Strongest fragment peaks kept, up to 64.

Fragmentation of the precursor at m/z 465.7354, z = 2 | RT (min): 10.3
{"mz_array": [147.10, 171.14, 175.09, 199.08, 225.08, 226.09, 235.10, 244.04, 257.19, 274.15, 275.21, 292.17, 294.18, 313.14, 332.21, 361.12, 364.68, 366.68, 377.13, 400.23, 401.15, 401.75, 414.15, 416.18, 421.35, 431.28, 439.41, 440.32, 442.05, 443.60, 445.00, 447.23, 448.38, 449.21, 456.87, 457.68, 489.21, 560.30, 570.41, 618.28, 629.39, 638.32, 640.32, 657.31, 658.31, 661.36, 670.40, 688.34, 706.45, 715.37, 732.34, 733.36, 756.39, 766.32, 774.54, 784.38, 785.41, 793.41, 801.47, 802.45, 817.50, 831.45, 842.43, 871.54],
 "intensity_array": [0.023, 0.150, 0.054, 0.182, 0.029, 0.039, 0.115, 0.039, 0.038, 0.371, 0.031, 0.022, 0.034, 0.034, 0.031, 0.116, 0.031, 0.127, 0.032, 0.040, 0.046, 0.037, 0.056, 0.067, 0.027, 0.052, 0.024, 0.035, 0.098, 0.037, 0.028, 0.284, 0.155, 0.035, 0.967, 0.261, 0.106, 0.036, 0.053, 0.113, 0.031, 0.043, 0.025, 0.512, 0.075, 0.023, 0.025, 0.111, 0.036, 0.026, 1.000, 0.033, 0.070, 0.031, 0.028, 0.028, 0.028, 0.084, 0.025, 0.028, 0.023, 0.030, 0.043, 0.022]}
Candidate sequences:
  VVNEQGER: 0.99
Monoisotopic mass: 929.4567 Da
Matched intensity: 49%
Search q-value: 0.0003
Order taken from the database: G6-E7
Fragment matches: 171.14 = a2, 175.09 = y1, 199.08 = b2, 313.14 = b3, 361.12 = y3, 366.68 = y6(2+), 416.18 = y7(2+), 456.87 = precursor-H2O(2+), 489.21 = y4, 570.41 = b5, 618.28 = y5, 715.37 = y6-NH3, 732.34 = y6, 733.36 = y6+i, 756.39 = b7, 831.45 = y7

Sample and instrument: The sample was prepared from Bacillus subtilis subsp. subtilis str. 168. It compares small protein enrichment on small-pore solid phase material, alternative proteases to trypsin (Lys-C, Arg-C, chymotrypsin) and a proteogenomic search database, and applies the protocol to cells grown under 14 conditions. The sample: strain: 168 trp+; material: cells; extract: trypsin digest; method: LTQ Orbitrap Elite, CID. The digestion used trypsin. The fragmentation method was CID. Fragment m/z values are accurate only to about 0.5.